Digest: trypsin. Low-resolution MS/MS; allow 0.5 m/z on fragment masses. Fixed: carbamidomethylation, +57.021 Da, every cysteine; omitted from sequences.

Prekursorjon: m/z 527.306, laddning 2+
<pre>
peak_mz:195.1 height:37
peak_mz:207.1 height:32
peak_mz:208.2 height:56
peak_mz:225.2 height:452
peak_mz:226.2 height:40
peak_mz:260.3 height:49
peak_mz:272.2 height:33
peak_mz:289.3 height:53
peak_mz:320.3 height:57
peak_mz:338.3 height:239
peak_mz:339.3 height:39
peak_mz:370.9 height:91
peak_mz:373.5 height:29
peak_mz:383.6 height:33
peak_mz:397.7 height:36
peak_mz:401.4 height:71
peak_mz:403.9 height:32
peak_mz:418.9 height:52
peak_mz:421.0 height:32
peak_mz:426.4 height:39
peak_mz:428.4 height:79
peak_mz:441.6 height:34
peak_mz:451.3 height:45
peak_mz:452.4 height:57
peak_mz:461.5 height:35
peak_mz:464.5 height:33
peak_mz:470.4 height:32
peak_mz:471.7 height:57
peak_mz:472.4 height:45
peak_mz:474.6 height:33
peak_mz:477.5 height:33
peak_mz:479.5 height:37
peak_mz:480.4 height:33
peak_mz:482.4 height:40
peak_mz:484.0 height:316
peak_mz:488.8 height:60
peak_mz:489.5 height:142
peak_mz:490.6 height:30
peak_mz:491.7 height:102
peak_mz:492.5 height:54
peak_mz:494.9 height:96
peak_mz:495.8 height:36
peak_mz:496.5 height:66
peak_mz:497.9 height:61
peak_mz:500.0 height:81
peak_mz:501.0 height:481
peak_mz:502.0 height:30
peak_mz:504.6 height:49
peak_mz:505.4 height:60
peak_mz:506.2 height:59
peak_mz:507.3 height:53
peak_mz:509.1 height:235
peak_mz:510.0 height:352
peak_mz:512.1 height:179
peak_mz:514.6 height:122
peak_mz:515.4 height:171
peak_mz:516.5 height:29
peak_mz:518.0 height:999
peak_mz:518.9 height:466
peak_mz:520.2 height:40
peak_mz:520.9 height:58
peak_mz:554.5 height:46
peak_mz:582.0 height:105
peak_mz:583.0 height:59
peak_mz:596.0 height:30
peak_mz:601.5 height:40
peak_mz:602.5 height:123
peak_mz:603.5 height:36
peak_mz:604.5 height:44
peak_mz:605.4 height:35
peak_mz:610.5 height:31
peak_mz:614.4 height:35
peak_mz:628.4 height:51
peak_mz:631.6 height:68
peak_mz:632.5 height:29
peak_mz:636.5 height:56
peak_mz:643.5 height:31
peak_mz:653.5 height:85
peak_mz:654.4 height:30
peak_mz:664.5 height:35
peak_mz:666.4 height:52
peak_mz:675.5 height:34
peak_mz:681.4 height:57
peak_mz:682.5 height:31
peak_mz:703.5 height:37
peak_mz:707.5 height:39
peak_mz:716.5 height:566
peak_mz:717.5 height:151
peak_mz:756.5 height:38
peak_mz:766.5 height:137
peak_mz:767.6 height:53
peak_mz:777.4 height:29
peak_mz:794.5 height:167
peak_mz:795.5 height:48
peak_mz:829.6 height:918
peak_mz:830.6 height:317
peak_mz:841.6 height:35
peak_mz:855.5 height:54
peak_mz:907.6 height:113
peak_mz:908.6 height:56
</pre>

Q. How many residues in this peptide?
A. The peptide has 10 residues.

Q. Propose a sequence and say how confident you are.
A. SHLNASAIIK
Certainty: 0.99

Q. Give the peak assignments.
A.
| m/z | ion |
|---|---|
| 207.1 | b2-H2O+ |
| 225.2 | b2+ |
| 260.3 | y2+ |
| 320.3 | b3-H2O+ |
| 338.3 | b3+ |
| 426.4 | y4-H2O+ |
| 484.0 | y9++ |
| 505.4 | b5-H2O+ |
| 518.0 | parent-H2O++ |
| 602.5 | y6+ |
| 603.5 | y6+ isotope |
| 610.5 | b6+ |
| 681.4 | b7+ |
| 682.5 | b7+ isotope |
| 716.5 | y7+ |
| 717.5 | y7+ isotope |
| 766.5 | a8+ |
| 777.4 | b8-NH3+ |
| 794.5 | b8+ |
| 795.5 | b8+ isotope |
| 829.6 | y8+ |
| 830.6 | y8+ isotope |
| 907.6 | b9+ |
| 908.6 | b9+ isotope |